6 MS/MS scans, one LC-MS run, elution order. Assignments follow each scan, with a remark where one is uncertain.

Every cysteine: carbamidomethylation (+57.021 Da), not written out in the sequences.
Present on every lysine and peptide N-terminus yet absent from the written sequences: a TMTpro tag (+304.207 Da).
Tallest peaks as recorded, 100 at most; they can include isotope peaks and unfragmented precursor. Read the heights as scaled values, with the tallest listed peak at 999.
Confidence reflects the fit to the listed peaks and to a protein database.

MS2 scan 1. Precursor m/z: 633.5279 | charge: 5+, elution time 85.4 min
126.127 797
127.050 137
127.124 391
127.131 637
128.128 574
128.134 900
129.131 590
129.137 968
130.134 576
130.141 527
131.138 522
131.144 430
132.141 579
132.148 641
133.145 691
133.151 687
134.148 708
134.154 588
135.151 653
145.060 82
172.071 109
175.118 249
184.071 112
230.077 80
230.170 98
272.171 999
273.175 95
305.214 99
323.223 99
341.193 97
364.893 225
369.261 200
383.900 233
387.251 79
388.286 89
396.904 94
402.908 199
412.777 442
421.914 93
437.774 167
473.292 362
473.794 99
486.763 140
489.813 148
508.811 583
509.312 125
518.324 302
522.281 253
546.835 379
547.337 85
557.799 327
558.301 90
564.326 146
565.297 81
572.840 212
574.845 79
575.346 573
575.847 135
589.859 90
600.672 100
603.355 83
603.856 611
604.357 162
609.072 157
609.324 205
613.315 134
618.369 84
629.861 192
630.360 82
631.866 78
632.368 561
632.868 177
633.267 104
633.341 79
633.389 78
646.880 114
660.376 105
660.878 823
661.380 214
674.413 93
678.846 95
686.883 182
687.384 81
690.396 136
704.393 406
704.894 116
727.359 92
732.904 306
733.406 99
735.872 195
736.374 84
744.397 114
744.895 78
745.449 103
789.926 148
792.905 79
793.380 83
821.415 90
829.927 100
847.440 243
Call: KSPGGGGGGGSGNDNNQAATKS[+79.9663]PR
Confidence: very high, 99%
Precursor mass error: +1.3 ppm | Share of listed intensity explained: 85% | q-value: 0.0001
Peak identities: reporter ion (126.127), int(GS-H2O) (127.050), reporter ion (127.124), reporter ion (127.131), reporter ion (128.128), reporter ion (128.134), reporter ion (129.131), reporter ion (129.137), reporter ion (130.134), reporter ion (130.141), reporter ion (131.138), reporter ion (131.144), reporter ion (132.141), reporter ion (132.148), reporter ion (133.145), reporter ion (133.151), reporter ion (134.148), reporter ion (134.154), reporter ion (135.151), int(GS) (145.060), int(GN) (172.071), y1 (175.118), int(ND) (230.077), y2 (272.171), y2 M+1 (273.175), intact tag (305.214), y3-H3PO4 (341.193), b1++ (369.261), y4-H3PO4++ (387.251), b2++ (412.777), y5-H3PO4++ (437.774), y6-H3PO4++ (473.292), y6-H3PO4++ M+1 (473.794), y5++ (486.763), b4++ (489.813), y7-H3PO4++ (508.811), y7-H3PO4++ M+1 (509.312), b5++ (518.324), y6++ (522.281), b6++ (546.835), b6++ M+1 (547.337), y7++ (557.799), y7++ M+1 (558.301), y8-H3PO4++ (572.840), b7++ (575.346), b7++ M+1 (575.847), b8++ (603.856), b8++ M+1 (604.357), y8-NH3++ (613.315), y9-H3PO4++ (629.861), y9-H3PO4++ M+1 (630.360), b10++ (660.878), b10++ M+1 (661.380), y9++ (678.846), y10-H3PO4++ (686.883), y10-H3PO4++ M+1 (687.384), b11++ (704.393), b11++ M+1 (704.894), y10-NH3++ (727.359), b12++ (732.904), b12++ M+1 (733.406), y10++ (735.872), y10++ M+1 (736.374), y11-H3PO4++ (744.397), y11-H3PO4++ M+1 (744.895), b13++ (789.926), y11++ (793.380), y13-H3PO4++ (829.927), b14++ (847.440)

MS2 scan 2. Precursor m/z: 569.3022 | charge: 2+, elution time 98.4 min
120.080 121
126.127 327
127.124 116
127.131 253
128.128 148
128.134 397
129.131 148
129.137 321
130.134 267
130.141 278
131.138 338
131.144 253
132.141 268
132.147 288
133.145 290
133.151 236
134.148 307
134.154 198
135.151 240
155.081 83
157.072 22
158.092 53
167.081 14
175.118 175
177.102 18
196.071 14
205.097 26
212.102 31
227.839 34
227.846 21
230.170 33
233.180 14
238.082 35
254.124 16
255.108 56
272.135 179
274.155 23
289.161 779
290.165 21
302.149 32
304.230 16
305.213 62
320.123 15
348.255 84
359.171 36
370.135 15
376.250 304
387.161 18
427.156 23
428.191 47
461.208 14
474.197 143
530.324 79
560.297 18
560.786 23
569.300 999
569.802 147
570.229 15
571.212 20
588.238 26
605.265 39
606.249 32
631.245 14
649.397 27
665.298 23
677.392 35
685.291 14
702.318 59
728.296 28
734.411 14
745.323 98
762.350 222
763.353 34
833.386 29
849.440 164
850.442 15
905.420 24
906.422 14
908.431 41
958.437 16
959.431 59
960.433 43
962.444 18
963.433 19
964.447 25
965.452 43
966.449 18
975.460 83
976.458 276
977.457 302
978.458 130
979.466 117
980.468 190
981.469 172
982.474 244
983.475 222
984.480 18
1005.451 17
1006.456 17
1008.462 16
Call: APGFGDNR
Confidence: very high, 99%
Precursor mass error: -0.1 ppm | Share of listed intensity explained: 76% | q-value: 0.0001
Peak identities: imm(F) (120.080), reporter ion (126.127), reporter ion (127.124), reporter ion (127.131), reporter ion (128.128), reporter ion (128.134), reporter ion (129.131), reporter ion (129.137), reporter ion (130.134), reporter ion (130.141), reporter ion (131.138), reporter ion (131.144), reporter ion (132.141), reporter ion (132.147), reporter ion (133.145), reporter ion (133.151), reporter ion (134.148), reporter ion (134.154), reporter ion (135.151), int(PG) (155.081), y1-NH3 (158.092), y1 (175.118), int(GF-CO) (177.102), int(GF) (205.097), y2-NH3 (272.135), y2 (289.161), y2 M+1 (290.165), int(PGF) (302.149), intact tag (305.213), int(FGD) (320.123), a1 (348.255), int(PGFG) (359.171), b1 (376.250), y3-NH3 (387.161), y4 (461.208), int(PGFGD) (474.197), b3 (530.324), parent-H2O++ (560.297), parent-NH3++ (560.786), parent++ (569.300), parent++ M+1 (569.802), int(PGFGDN) (588.238), a4 (649.397), y6 (665.298), b4 (677.392), b5 (734.411), y7-NH3 (745.323), y7 (762.350), y7 M+1 (763.353), b6 (849.440), b6 M+1 (850.442)

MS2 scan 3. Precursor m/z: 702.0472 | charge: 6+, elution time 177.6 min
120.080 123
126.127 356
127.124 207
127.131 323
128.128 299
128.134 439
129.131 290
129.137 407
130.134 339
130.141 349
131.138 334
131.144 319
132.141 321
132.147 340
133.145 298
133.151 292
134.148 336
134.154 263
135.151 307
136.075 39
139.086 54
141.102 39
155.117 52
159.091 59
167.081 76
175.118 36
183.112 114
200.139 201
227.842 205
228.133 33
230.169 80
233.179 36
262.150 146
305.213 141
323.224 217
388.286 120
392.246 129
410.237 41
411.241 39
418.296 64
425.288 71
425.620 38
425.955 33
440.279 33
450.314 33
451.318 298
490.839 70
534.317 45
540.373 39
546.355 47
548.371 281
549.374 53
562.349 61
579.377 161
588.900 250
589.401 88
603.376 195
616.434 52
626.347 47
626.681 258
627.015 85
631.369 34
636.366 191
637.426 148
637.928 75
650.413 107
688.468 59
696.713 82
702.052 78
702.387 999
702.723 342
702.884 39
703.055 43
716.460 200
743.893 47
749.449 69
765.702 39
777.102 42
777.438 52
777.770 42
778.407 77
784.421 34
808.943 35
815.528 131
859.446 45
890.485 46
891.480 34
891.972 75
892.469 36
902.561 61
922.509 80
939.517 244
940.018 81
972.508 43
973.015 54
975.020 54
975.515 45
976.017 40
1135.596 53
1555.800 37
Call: SPFIEEQLHTVLEKS[+79.9663]PENS[+79.9663]PPVKPK
Confidence: low, 55%
Competing matches: SPFIEEQLHT[+79.9663]VLEKSPENS[+79.9663]PPVKPK - low, 40%
The fragments leave the site open.
Peak identities (first sequence): imm(F) (120.080), reporter ion (126.127), reporter ion (127.124), reporter ion (127.131), reporter ion (128.128), reporter ion (128.134), reporter ion (129.131), reporter ion (129.137), reporter ion (130.134), reporter ion (130.141), reporter ion (131.138), reporter ion (131.144), reporter ion (132.141), reporter ion (132.147), reporter ion (133.145), reporter ion (133.151), reporter ion (134.148), reporter ion (134.154), reporter ion (135.151), intact tag (305.213), b1 (392.246), y6+++ (425.288), y6+++ M+1 (425.620), y6+++ M+2 (425.955), y1 (451.318), y3++ (490.839), y4++ (540.373), y2 (548.371), y2 M+1 (549.374), y5++ (588.900), y5++ M+1 (589.401), b3 (636.366), y6++ (637.426), y6++ M+1 (637.928), parent^6 (702.052), b10++ (743.893), b4 (749.449), b11-H2O++ (784.421), b7 (1135.596)

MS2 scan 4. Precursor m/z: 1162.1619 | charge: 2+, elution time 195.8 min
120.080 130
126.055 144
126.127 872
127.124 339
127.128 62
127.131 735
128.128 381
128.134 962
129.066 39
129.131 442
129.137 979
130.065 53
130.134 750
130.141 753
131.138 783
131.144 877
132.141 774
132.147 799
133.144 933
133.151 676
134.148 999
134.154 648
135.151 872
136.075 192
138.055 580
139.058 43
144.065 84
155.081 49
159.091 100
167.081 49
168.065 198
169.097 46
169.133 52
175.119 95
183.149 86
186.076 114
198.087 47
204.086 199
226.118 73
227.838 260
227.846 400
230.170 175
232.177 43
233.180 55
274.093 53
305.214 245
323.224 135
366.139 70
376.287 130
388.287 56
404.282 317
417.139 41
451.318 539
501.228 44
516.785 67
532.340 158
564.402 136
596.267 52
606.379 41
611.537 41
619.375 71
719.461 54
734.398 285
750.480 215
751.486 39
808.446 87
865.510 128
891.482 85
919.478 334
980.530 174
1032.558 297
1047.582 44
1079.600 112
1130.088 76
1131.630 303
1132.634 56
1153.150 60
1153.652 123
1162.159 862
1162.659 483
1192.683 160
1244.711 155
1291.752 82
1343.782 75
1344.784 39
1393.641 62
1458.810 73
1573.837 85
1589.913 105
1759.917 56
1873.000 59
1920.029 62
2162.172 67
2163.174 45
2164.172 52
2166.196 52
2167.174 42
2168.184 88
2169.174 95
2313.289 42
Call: VQSDGQIVLVDDWIK
Confidence: very high, 99%
Precursor mass error: +0.5 ppm | Share of listed intensity explained: 81% | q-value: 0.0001
Peak identities: reporter ion (126.127), reporter ion (127.124), reporter ion (127.128), reporter ion (127.131), reporter ion (128.128), reporter ion (128.134), reporter ion (129.131), reporter ion (129.137), reporter ion (130.134), reporter ion (130.141), reporter ion (131.138), reporter ion (131.144), reporter ion (132.141), reporter ion (132.147), reporter ion (133.144), reporter ion (133.151), reporter ion (134.148), reporter ion (134.154), reporter ion (135.151), imm(W) (159.091), intact tag (305.214), a1 (376.287), b1 (404.282), int(DDW) (417.139), y1 (451.318), b2 (532.340), y2 (564.402), b3 (619.375), b4 (734.398), y3 (750.480), y3 M+1 (751.486), y4 (865.510), a6 (891.482), b6 (919.478), y5 (980.530), b7 (1032.558), y6 (1079.600), b8 (1131.630), b8 M+1 (1132.634), parent-H2O++ (1153.150), parent-NH3++ (1153.652), parent++ (1162.159), parent++ M+1 (1162.659), y7 (1192.683), b9 (1244.711), y8 (1291.752), b10 (1343.782), b10 M+1 (1344.784), b11 (1458.810), b12 (1573.837), y11 (1589.913), b13 (1759.917), b14 (1873.000), y14 (1920.029)

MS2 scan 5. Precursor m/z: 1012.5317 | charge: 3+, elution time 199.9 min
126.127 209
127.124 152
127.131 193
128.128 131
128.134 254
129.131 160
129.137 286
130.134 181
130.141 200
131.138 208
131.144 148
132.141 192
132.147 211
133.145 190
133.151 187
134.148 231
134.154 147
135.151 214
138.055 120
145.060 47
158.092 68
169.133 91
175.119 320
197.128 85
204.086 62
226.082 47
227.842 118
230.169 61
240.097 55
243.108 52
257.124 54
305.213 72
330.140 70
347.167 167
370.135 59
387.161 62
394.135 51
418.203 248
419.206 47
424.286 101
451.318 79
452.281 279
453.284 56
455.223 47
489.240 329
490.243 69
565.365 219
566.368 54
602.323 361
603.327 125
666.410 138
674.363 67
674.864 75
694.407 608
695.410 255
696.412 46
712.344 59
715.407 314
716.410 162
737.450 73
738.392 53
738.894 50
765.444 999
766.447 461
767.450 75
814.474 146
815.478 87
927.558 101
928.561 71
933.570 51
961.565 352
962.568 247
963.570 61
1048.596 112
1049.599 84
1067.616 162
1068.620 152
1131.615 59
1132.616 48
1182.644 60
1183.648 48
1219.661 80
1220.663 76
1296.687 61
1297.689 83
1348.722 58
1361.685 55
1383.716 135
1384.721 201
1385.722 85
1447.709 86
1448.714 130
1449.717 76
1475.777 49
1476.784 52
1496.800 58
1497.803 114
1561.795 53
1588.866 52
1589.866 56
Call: FLEAPVSGNQQLSNDGM[+15.9949]LVILAAGDR
Confidence: very high, 99%
Precursor mass error: +0.5 ppm | Share of listed intensity explained: 91% | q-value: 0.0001
Peak identities: reporter ion (126.127), reporter ion (127.124), reporter ion (127.131), reporter ion (128.128), reporter ion (128.134), reporter ion (129.131), reporter ion (129.137), reporter ion (130.134), reporter ion (130.141), reporter ion (131.138), reporter ion (131.144), reporter ion (132.141), reporter ion (132.147), reporter ion (133.145), reporter ion (133.151), reporter ion (134.148), reporter ion (134.154), reporter ion (135.151), int(SG) (145.060), y1-NH3 (158.092), int(PV-CO) (169.133), y1 (175.119), int(PV) (197.128), int(NQ) (243.108), int(QQ) (257.124), intact tag (305.213), y3-NH3 (330.140), y3 (347.167), int(SGNQ) (387.161), y4 (418.203), y4 M+1 (419.206), a1 (424.286), b1 (452.281), b1 M+1 (453.284), int(PVSGN) (455.223), y5 (489.240), y5 M+1 (490.243), b2 (565.365), b2 M+1 (566.368), y6 (602.323), y6 M+1 (603.327), a3 (666.410), b3 (694.407), b3 M+1 (695.410), b3 M+2 (696.412), y7 (715.407), y7 M+1 (716.410), a4 (737.450), b4 (765.444), b4 M+1 (766.447), b4 M+2 (767.450), y8 (814.474), y8 M+1 (815.478), y9 (927.558), y9 M+1 (928.561), a6 (933.570), b6 (961.565), b6 M+1 (962.568), b6 M+2 (963.570), b7 (1048.596), b7 M+1 (1049.599), y11-CH4SO (1067.616), y11-CH4SO M+1 (1068.620), y11 (1131.615), y11 M+1 (1132.616), y12-CH4SO (1182.644), y12-CH4SO M+1 (1183.648), b9 (1219.661), b9 M+1 (1220.663), y13-CH4SO (1296.687), y13-CH4SO M+1 (1297.689), y14-CH4SO (1383.716), y14-CH4SO M+1 (1384.721), y14-CH4SO M+2 (1385.722), y14 (1447.709), y14 M+1 (1448.714), y14 M+2 (1449.717), b11 (1475.777), b11 M+1 (1476.784), y15-CH4SO (1496.800), b12 (1588.866), b12 M+1 (1589.866)

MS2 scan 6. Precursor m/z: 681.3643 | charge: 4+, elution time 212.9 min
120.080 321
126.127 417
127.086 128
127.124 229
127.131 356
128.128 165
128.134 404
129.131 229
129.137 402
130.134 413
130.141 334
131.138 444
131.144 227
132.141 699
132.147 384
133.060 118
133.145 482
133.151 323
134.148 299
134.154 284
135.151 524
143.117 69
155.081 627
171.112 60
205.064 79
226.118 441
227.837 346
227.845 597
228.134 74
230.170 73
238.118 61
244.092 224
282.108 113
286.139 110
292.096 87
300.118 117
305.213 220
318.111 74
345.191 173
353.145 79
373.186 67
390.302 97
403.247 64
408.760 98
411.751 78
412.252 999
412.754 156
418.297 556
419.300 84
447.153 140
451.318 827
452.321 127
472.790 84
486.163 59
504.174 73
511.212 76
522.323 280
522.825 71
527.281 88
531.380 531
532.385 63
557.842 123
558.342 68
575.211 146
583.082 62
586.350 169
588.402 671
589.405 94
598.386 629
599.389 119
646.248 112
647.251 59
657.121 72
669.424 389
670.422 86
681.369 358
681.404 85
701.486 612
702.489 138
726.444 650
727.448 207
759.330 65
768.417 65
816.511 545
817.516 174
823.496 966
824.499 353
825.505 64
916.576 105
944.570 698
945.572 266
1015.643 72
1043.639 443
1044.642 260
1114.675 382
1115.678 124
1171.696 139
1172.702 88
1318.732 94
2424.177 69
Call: IIGLDQVAGM[+15.9949]S[+79.9663]ETALPGAFK
Confidence: moderate, 75%
Competing matches: IIGLDQVAGM[+15.9949]SET[+79.9663]ALPGAFK - very low, 25%
The fragments leave the site open.
Peak identities (first sequence): imm(F) (120.080), reporter ion (126.127), int(PG-CO) (127.086), reporter ion (127.124), reporter ion (127.131), reporter ion (128.128), reporter ion (128.134), reporter ion (129.131), reporter ion (129.137), reporter ion (130.134), reporter ion (130.141), reporter ion (131.138), reporter ion (131.144), reporter ion (132.141), reporter ion (132.147), reporter ion (133.145), reporter ion (133.151), reporter ion (134.148), reporter ion (134.154), reporter ion (135.151), int(IG-CO) (143.117), int(PG) (155.081), int(IG) (171.112), int(GM[+15.9949]) (205.064), int(PGA) (226.118), int(QV) (228.134), int(DQ) (244.092), int(GLD) (286.139), intact tag (305.213), int(PGAF) (373.186), a1 (390.302), y5++ (412.252), y5++ M+1 (412.754), b1 (418.297), b1 M+1 (419.300), y1 (451.318), y1 M+1 (452.321), b2 (531.380), b2 M+1 (532.385), b3 (588.402), b3 M+1 (589.405), y2 (598.386), y2 M+1 (599.389), y3 (669.424), y3 M+1 (670.422), b4 (701.486), b4 M+1 (702.489), y4 (726.444), y4 M+1 (727.448), b5 (816.511), b5 M+1 (817.516), y5 (823.496), y5 M+1 (824.499), y5 M+2 (825.505), a6 (916.576), b6 (944.570), b6 M+1 (945.572), a7 (1015.643), b7 (1043.639), b7 M+1 (1044.642), b8 (1114.675), b8 M+1 (1115.678), b9 (1171.696), b9 M+1 (1172.702), b10 (1318.732)

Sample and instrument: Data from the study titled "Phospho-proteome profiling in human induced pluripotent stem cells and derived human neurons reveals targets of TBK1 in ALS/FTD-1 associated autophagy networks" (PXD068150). Source species: Homo sapiens. Cell pellets lysed in guanidine HCl, reduced, alkylated, LysC/trypsin digested, TMTpro 18-plex labelled and pooled; TiO2 phosphopeptide enrichment with flow-through kept; high-pH reversed-phase fractionation; Orbitrap LC-MS/MS with HCD MS2. Sample conditions: method: TMTpro 18-plex, Orbitrap HCD MS2. Proteolysis was carried out with trypsin. Frag. method: HCD.